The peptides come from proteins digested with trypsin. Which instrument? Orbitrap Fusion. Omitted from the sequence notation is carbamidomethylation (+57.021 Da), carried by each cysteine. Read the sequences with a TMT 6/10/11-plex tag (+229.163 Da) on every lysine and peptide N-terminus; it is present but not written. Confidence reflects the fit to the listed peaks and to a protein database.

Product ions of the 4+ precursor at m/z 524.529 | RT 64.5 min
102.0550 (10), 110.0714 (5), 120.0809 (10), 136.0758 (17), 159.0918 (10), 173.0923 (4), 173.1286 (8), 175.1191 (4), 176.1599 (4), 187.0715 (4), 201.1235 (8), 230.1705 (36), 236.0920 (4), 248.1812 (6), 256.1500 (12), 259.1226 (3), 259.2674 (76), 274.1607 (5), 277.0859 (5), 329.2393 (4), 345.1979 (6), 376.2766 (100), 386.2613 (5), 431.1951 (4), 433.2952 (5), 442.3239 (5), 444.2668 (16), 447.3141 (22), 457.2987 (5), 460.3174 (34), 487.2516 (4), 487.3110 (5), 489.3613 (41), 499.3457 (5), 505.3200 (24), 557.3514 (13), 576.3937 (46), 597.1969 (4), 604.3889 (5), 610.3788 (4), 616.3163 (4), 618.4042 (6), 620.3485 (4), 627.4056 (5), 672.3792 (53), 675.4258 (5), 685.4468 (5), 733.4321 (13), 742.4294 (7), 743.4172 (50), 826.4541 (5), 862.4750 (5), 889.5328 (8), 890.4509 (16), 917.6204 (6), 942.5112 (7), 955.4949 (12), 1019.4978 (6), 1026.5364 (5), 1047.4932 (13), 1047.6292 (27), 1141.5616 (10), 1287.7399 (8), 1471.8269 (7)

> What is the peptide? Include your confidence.
DVLDAM[Oxidation]EADSNISLK
Certainty: 99%
Other contenders: nothing close

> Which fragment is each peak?
102.0550 [imm E], 230.1705 [intact tag], 345.1979 [b1], 376.2766 [y1], 444.2668 [b2], 489.3613 [y2], 557.3514 [b3], 576.3937 [y3], 672.3792 [b4], 743.4172 [b5], 826.4541 [b6-CH4SO], 890.4509 [b6], 955.4949 [b7-CH4SO], 1019.4978 [b7], 1026.5364 [b8-CH4SO], 1141.5616 [b9-CH4SO]

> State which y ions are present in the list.
y1, y2 and y3.

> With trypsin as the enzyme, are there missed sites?
No missed cleavages.

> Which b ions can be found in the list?
b1, b2, b3, b4, b5, b6 and b7.